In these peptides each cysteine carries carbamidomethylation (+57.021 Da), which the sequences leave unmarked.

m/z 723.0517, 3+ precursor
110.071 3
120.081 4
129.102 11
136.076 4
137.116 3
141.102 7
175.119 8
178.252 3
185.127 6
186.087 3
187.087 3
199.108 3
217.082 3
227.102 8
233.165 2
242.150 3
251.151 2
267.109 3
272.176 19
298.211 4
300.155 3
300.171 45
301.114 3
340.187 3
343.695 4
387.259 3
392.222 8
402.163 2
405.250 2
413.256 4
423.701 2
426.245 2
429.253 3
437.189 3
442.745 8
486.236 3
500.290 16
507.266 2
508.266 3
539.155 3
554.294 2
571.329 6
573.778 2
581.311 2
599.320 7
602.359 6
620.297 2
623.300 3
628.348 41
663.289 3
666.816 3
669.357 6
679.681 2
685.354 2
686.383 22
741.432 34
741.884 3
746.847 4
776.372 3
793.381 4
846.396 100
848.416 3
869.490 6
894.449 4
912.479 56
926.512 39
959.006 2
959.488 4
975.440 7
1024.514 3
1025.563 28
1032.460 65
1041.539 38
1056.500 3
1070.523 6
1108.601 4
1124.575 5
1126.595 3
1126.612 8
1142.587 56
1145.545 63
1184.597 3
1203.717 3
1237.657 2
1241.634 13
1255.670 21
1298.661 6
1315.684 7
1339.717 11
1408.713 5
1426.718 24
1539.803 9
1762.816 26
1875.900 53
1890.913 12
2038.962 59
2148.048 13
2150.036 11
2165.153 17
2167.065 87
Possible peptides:
- K(+8)IHNANPELTDGQIQAMLR(+10) - 0.99
Modifications: a heavy SILAC label on K1 and a heavy SILAC label on R19
Formula: C79[13C]12H153N23[15N]6O29S
Mass error: -0.1 ppm
Matched intensity: 39%
Backbone bonds with an ion: 14 of 18
Precursor neutral mass: 2166.133 Da
Peak assignments: 110.071 (immonium H); 185.127 (y1); 242.150 (b4-H2O^2); 298.211 (y2); 301.114 (int. DGQ); 340.187 (int. PEL); 343.695 (b6^2); 387.259 (b3); 392.222 (b7^2); 402.163 (int. TDGQ); 429.253 (y3); 437.189 (int. HNAN); 500.290 (y4); 628.348 (y5); 669.357 (b6-NH3); 686.383 (b6); 741.432 (y6); 869.490 (y7); 912.479 (b8); 926.512 (y8); 1024.514 (y9-NH3); 1025.563 (b9); 1041.539 (y9); 1108.601 (b10-H2O); 1124.575 (y10-H2O); 1126.612 (b10); 1142.587 (y10); 1237.657 (y11-H2O); 1241.634 (b11); 1255.670 (y11); 1298.661 (b12); 1408.713 (b13-H2O); 1426.718 (b13); 1539.803 (b14)

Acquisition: Source organism: Homo sapiens. Sample conditions: strain: Jurkat T cells with heavy-labelled Raji B cells; material: PD-1-OST affinity-purified complexes from cell lysate; extract: Strep-Tactin affinity purification. Cleavage enzyme: trypsin. The mass spectrometer used for acquisition was Orbitrap Fusion Lumos. Fragments with a clear isotope pattern were recalculated as singly charged ions.